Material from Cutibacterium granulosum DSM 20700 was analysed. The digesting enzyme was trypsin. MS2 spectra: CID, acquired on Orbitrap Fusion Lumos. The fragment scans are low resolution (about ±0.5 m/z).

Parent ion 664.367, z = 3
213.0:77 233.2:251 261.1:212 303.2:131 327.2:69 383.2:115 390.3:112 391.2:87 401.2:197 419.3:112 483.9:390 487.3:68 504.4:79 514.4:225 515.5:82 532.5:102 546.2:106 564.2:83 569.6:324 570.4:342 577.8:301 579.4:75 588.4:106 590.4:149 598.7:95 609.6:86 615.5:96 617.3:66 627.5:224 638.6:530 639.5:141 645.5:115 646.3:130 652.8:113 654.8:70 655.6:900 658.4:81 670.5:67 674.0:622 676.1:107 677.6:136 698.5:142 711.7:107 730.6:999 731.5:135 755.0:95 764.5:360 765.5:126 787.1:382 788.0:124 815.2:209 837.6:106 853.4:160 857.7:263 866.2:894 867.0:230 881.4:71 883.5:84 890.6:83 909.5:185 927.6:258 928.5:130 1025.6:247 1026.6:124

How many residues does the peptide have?
18 residues.

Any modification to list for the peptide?
No.

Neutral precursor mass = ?
Neutral mass = 3 × (m/z − 1.00728) = 1990.079 Da.

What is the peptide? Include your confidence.
* FLGTLLAHGDQLRPAPER (confident, 99%)

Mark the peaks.
- 401.2: y3+
- 483.9: y8++
- 638.6: y11++
- 674.0: y12++
- 730.6: y13++
- 487.3: y13+++
- 787.1: y14++
- 837.6: y15++
- 866.2: y16++
- 615.5: y17+++
- 261.1: b2+
- 419.3: b4+
- 645.5: b6+
- 853.4: b8+
- 1025.6: b10+
- 909.5: b17++
- 383.2: y3-H2O+
- 514.4: b5-H2O+
- 627.5: b6-H2O+
- 698.5: b7-H2O+
- 233.2: a2+
- 617.3: a6+
- 532.5: b5+ or y9-H2O++
- 569.6: y10++ or y5+
- 577.8: b11++ or y16+++
- 658.4: prec-H2O+++
- 515.5: b5-H2O+ isotope
- 1026.6: b10+ isotope

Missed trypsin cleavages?
It has none.

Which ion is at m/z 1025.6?
For m/z 1025.6, the assignment is b10+: the first 10 residues (FLGTLLAHGD), charge 1+.